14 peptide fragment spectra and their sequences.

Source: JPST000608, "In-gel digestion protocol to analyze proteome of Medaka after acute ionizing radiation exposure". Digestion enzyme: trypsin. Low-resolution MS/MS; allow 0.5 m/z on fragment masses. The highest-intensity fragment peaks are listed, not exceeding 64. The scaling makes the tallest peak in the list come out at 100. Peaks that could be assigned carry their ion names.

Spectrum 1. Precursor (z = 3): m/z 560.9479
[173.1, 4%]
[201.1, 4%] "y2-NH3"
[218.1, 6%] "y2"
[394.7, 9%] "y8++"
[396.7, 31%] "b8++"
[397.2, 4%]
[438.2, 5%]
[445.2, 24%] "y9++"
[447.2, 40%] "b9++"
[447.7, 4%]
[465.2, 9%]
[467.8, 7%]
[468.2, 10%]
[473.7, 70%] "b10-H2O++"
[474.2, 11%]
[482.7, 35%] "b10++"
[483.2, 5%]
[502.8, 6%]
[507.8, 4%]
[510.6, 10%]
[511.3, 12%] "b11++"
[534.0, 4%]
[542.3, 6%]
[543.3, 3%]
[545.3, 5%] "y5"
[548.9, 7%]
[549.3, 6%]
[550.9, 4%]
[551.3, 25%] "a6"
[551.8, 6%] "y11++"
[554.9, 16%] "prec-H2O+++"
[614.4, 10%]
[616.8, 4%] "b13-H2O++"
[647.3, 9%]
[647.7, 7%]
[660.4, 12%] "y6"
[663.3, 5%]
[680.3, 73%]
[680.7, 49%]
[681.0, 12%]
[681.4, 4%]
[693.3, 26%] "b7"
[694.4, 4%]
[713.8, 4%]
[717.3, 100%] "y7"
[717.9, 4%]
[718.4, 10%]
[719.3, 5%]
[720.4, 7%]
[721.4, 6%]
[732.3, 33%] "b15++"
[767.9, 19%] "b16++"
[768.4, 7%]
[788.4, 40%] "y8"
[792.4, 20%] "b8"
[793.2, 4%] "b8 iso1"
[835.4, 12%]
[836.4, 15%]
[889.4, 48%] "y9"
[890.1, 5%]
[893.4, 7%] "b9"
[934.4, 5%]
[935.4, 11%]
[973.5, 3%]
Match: HVGDLGNVTAGDNNVAK (0.99)
Chemical formula: C69H113N23O26
Explained intensity: 61%
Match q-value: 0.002

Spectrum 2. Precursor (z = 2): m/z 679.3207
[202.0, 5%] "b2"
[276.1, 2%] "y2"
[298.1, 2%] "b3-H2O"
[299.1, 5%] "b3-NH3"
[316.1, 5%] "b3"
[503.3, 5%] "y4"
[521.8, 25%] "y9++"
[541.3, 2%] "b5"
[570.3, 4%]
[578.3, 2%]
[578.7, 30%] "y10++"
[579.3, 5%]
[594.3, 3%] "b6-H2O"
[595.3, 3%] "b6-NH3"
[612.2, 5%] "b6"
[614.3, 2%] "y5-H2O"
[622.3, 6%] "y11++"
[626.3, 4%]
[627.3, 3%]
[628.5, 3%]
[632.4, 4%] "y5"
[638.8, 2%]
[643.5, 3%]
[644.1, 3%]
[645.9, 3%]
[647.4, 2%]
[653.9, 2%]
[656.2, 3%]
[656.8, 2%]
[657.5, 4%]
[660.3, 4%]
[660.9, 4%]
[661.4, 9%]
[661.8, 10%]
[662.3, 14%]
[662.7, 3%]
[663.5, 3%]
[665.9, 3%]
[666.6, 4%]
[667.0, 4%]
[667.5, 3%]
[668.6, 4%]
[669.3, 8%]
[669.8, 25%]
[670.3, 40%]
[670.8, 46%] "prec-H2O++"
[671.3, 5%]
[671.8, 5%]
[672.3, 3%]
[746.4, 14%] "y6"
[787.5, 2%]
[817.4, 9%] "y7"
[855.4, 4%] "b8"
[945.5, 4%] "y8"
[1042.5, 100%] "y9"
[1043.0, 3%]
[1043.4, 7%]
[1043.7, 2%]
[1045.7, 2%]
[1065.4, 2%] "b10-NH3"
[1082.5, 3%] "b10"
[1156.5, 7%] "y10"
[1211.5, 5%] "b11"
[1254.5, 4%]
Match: NSNPQANENLEK (0.99)
Chemical formula: C54H88N18O23
Explained intensity: 58%
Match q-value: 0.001

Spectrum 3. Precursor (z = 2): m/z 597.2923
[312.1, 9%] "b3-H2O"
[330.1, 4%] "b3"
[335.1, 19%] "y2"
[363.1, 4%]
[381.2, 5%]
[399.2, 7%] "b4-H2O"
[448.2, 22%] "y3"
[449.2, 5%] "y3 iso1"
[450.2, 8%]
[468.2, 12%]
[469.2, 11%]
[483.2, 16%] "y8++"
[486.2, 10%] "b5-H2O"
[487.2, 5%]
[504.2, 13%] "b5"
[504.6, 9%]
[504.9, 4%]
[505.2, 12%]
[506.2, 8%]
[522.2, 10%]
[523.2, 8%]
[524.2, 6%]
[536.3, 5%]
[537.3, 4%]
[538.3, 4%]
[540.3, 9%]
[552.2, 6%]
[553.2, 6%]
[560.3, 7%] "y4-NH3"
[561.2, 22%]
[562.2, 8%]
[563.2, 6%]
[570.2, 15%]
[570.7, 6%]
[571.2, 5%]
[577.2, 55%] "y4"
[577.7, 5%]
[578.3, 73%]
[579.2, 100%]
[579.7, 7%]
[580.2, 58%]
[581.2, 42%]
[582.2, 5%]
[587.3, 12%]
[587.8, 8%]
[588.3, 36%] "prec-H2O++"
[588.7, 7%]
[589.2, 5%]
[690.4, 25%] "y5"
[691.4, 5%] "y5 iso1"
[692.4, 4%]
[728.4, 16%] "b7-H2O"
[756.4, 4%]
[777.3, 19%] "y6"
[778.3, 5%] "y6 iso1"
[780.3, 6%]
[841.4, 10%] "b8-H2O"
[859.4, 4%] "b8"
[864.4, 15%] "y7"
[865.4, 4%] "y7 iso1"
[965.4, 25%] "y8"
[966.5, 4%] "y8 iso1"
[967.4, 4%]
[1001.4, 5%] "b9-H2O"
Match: EVTSSIELC[Carbamidomethyl]R (0.99)
Chemical formula: C48H84N14O19S
Explained intensity: 39%
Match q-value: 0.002

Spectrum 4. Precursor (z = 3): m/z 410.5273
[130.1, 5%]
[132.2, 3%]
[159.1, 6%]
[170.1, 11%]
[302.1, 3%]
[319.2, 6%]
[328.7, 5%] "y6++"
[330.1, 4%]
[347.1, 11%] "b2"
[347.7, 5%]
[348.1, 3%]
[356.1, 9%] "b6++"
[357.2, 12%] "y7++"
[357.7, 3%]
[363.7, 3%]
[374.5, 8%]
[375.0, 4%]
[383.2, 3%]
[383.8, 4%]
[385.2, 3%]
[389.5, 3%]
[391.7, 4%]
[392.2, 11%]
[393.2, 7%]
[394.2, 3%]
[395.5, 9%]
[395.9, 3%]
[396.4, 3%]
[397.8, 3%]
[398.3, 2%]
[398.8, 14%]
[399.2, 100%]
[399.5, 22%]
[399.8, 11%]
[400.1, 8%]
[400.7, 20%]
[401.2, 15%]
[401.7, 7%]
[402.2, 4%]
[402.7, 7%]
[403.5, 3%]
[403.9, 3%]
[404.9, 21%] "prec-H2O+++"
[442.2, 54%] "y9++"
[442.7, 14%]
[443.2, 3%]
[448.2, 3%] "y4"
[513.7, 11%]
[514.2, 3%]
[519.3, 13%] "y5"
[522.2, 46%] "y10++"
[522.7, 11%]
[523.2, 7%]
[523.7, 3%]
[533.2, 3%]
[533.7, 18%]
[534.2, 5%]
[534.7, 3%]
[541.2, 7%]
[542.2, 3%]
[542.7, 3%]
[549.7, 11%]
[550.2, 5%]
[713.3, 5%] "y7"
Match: WC[Carbamidomethyl]AVGHAETAK (0.99)
Chemical formula: C53H80N16O16S
Explained intensity: 29%
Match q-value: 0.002

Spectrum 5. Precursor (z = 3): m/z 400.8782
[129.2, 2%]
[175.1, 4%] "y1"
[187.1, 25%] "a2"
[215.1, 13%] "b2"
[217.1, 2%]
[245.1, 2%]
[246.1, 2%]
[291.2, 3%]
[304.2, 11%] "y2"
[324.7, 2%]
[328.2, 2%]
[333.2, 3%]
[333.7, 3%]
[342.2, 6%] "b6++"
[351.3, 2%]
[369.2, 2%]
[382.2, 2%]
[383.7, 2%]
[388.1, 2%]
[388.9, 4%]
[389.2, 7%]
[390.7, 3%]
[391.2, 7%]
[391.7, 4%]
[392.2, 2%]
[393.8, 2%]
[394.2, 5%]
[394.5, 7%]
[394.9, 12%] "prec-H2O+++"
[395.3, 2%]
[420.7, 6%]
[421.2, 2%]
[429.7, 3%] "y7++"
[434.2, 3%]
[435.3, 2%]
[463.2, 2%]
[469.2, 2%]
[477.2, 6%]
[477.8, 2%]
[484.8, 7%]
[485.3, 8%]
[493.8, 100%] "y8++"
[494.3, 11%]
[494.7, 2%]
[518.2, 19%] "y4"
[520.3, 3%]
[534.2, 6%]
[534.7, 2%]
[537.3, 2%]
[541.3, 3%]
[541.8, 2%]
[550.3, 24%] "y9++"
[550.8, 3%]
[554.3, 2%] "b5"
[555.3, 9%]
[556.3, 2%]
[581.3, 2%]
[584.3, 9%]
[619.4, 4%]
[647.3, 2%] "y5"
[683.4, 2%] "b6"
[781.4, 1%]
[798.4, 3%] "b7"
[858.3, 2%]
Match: TLKPNEDVER (0.99)
Chemical formula: C50H85N15O19
Explained intensity: 56%
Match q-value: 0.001

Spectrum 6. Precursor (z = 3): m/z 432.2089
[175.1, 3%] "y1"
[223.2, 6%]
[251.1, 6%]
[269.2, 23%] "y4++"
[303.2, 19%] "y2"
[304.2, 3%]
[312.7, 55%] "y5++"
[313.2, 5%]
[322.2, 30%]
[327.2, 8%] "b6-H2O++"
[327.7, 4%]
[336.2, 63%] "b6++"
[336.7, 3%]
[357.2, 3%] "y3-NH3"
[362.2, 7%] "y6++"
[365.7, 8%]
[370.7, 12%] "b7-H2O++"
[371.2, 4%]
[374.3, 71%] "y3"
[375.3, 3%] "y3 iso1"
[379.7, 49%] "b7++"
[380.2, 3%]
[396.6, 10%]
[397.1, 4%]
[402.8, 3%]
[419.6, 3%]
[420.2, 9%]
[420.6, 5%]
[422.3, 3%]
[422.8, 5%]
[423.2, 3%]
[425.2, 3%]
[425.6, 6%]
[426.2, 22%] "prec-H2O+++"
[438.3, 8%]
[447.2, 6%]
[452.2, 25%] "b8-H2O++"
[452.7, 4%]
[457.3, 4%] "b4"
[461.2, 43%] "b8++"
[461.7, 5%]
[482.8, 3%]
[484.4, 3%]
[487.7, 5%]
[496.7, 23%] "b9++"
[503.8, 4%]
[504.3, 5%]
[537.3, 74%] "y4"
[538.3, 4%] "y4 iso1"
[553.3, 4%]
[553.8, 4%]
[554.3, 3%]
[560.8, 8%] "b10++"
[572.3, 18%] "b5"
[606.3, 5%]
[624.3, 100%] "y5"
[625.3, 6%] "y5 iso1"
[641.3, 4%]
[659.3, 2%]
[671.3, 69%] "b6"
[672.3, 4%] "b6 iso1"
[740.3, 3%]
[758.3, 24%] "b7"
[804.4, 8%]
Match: GRQDDVSYAQR (0.99)
Chemical formula: C52H83N19O20
Explained intensity: 79%
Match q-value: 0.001

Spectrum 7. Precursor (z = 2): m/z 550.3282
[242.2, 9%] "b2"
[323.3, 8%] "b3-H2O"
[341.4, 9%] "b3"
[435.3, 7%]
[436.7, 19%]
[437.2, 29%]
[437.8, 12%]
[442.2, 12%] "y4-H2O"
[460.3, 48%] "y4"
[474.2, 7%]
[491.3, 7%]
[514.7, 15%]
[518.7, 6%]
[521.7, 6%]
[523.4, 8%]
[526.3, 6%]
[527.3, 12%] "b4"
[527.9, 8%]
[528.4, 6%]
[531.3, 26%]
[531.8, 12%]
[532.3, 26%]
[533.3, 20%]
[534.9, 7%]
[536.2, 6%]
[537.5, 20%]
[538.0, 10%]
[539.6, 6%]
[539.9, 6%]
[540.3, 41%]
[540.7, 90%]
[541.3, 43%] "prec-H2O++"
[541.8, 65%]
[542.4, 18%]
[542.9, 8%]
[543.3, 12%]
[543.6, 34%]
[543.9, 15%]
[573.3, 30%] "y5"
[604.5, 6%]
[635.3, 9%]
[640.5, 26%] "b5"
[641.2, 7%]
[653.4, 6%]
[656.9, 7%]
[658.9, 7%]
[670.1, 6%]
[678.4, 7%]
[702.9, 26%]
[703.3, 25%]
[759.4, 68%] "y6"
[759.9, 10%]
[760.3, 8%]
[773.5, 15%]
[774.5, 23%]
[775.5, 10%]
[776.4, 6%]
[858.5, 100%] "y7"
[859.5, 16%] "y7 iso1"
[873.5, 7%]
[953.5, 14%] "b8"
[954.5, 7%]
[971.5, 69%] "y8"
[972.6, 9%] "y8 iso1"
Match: KLVWIPSEK (0.99)
Chemical formula: C53H86N12O13
Explained intensity: 39%
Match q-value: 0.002

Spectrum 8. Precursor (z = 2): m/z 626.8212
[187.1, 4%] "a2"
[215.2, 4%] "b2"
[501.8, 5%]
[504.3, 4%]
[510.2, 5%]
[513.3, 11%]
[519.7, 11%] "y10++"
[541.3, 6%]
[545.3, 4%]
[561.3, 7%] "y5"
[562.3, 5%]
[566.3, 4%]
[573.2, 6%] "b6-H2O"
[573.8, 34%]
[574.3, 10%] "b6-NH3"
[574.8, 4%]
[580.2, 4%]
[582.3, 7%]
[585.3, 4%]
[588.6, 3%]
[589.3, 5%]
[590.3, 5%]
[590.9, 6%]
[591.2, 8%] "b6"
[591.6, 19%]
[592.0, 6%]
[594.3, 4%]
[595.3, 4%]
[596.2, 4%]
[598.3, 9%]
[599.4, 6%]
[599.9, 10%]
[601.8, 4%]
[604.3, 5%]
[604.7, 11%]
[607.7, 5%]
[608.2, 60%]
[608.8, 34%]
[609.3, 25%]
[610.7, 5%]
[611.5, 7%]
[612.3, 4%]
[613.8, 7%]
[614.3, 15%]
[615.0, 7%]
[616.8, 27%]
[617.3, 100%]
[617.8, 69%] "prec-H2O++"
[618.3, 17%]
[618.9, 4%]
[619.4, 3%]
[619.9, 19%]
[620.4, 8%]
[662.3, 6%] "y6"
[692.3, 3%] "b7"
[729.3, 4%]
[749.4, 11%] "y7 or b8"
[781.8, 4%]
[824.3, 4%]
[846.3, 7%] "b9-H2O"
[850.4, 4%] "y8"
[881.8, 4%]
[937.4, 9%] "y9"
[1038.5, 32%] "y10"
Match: TITSTSTGDITR (0.99)
Chemical formula: C50H89N15O22
Explained intensity: 25%
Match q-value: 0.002

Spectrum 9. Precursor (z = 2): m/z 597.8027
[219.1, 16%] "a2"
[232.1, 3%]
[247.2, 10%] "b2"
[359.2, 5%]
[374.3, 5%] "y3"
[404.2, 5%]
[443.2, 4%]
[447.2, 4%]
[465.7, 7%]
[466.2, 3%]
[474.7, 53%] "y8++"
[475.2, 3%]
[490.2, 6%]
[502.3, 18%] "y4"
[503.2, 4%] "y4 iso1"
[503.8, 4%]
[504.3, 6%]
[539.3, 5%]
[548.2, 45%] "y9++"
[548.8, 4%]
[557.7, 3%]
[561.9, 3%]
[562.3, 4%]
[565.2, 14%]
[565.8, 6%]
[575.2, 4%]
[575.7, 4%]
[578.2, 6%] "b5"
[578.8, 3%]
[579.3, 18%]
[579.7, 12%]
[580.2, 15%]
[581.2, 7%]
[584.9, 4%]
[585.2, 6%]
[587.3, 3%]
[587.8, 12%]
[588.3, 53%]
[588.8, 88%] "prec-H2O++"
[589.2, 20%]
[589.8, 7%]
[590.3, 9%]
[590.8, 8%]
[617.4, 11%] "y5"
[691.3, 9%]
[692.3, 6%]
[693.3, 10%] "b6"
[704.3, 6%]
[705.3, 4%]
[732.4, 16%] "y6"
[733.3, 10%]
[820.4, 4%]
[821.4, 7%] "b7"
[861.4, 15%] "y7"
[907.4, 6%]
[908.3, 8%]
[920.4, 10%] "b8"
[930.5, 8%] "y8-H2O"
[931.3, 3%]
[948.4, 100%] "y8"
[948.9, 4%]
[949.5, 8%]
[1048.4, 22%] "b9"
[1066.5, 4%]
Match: VFSEDDKVQK (0.99)
Chemical formula: C52H83N13O19
Explained intensity: 56%
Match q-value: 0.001

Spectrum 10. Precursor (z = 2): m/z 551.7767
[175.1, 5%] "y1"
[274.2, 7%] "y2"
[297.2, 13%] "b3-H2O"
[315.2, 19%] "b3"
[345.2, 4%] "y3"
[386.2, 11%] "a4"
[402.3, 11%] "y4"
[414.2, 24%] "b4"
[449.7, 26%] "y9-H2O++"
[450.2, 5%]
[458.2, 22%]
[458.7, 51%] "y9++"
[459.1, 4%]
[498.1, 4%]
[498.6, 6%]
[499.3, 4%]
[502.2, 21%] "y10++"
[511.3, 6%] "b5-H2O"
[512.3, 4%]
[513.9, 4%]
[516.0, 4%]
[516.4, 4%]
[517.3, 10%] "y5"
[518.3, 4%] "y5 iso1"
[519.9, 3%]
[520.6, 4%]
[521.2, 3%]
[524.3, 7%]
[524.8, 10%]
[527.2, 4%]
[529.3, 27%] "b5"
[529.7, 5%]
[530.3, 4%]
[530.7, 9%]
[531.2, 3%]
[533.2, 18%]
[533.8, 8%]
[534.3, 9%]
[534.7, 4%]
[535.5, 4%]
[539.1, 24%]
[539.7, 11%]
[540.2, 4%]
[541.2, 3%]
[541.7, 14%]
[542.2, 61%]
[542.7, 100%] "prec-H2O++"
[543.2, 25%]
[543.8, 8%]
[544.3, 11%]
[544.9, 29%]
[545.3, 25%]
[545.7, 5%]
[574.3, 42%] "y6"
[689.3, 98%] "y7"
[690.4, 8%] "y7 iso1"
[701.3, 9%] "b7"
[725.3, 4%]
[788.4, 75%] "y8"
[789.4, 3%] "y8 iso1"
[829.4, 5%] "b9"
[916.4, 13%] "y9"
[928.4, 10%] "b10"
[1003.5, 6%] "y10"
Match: VSQVDGDGAVR (0.99)
Chemical formula: C44H75N15O18
Explained intensity: 62%
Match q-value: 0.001

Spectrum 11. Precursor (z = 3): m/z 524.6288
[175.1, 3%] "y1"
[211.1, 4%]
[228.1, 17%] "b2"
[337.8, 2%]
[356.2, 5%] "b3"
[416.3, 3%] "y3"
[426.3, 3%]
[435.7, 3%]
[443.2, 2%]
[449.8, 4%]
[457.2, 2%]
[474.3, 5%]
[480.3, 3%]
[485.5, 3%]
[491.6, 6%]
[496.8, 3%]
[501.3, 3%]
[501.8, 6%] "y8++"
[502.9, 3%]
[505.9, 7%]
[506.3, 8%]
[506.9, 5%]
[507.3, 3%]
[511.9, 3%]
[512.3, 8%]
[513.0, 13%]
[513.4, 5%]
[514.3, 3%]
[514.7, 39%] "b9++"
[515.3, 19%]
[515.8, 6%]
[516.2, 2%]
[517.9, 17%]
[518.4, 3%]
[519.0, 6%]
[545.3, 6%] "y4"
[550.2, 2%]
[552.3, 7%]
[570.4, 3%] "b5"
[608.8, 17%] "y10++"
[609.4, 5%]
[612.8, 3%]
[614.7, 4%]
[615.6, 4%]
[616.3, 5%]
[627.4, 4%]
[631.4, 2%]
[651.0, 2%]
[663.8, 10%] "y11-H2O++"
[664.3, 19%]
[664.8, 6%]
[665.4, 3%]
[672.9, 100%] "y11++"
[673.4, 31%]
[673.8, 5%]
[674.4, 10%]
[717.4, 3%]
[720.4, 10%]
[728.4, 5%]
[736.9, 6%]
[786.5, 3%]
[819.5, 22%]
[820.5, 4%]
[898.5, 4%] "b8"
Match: VQQLTTKVEELQR (0.99)
Chemical formula: C67H118N20O23
Explained intensity: 40%
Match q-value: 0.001

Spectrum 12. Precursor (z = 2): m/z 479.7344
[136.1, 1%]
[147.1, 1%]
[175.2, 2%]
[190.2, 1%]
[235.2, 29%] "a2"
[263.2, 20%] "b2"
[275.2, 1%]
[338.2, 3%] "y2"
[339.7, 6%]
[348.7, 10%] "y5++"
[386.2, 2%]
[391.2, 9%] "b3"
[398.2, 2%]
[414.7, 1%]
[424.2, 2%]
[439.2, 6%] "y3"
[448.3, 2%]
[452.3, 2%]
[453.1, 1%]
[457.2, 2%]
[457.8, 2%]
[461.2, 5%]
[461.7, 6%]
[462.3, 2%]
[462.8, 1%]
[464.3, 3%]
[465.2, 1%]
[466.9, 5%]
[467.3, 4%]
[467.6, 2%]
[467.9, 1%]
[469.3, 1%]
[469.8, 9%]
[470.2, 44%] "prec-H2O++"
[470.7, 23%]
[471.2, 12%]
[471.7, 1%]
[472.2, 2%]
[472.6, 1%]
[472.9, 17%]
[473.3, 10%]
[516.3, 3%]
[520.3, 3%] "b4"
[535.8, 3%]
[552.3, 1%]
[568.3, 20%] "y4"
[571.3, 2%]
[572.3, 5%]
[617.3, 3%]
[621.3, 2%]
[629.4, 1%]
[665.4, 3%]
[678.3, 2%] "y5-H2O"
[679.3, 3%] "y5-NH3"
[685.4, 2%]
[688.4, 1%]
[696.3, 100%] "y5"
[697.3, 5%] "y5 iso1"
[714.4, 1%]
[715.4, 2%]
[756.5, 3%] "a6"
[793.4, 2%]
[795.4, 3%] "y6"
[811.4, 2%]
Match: YVQETYR (0.99)
Chemical formula: C43H63N11O14
Explained intensity: 60%
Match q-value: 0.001

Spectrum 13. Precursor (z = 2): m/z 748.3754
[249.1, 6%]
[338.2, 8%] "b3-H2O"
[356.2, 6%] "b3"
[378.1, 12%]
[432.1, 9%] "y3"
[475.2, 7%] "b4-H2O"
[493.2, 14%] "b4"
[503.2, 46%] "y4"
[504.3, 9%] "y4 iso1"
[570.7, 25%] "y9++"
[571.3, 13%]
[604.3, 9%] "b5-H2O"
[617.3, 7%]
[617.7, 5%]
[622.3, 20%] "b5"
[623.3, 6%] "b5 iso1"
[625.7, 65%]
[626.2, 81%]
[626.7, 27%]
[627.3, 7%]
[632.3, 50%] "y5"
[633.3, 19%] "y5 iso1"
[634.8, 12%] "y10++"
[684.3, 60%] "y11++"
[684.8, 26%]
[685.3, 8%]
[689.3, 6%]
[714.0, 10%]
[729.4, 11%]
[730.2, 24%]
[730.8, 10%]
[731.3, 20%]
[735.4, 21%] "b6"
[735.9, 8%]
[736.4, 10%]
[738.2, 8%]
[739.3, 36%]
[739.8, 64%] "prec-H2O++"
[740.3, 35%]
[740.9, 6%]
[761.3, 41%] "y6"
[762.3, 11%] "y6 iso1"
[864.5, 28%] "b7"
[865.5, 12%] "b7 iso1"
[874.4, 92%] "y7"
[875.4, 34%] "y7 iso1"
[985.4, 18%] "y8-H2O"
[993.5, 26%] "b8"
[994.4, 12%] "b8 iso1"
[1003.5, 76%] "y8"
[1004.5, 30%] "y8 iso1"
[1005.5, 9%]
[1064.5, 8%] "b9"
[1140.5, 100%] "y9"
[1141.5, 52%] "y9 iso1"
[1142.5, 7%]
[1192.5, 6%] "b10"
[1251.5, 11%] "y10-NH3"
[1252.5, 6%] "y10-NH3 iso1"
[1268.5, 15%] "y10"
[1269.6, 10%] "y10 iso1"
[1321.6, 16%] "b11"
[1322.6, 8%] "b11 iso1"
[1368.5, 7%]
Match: KVQHELEEAQER (0.99)
Chemical formula: C62H102N20O23
Explained intensity: 68%
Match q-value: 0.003

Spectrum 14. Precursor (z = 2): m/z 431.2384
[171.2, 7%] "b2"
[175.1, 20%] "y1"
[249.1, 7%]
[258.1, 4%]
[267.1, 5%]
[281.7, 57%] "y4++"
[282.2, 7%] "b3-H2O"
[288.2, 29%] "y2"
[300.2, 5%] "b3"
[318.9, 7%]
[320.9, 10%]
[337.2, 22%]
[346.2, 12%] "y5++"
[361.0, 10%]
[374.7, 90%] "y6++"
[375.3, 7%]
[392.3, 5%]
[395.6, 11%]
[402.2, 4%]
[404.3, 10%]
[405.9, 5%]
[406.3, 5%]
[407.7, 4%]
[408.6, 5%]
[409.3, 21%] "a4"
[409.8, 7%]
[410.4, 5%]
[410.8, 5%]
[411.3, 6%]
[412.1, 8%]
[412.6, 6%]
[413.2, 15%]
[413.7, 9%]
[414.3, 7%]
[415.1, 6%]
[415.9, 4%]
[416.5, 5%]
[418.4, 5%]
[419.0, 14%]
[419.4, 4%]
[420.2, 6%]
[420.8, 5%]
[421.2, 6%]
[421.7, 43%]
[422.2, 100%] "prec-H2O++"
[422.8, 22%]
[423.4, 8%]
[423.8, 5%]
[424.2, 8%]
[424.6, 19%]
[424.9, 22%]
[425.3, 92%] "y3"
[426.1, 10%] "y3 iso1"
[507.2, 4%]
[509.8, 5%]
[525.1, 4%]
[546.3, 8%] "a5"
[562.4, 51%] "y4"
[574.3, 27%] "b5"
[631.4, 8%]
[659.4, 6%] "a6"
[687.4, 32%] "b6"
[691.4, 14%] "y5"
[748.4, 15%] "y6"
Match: LGEHHIR (0.99)
Chemical formula: C37H60N14O10
Explained intensity: 61%
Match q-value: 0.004